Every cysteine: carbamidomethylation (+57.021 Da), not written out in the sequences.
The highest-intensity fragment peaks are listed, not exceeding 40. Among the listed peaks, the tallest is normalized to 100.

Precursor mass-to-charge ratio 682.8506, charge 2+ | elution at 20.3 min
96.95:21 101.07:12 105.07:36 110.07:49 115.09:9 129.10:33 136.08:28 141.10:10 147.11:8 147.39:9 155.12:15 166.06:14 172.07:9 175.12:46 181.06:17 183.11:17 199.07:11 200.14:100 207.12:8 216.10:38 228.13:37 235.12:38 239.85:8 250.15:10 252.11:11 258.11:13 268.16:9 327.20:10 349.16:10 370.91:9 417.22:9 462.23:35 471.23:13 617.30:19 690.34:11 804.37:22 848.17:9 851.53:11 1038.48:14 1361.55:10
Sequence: NLVPHNIDGTER - high, 99%
Chemical formula: C57H93N19O20 | Calculated mass: 1363.6844 Da | Share of listed intensity explained: 51% | Backbone bonds with an ion: 7 of 11 | Observed mass: 1363.687 Da
Marked peaks: [(110.07, "Imm-H"), (175.12, "y1"), (200.14, "a2"), (207.12, "PH-CO internal"), (228.13, "b2"), (235.12, "PH internal"), (252.11, "HN internal"), (327.20, "b3"), (349.16, "PHN internal"), (462.23, "y4"), (471.23, "y8^2"), (690.34, "y6"), (804.37, "y7"), (1038.48, "y9")]

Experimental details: Protease used: trypsin. Peptide fragmentation: HCD.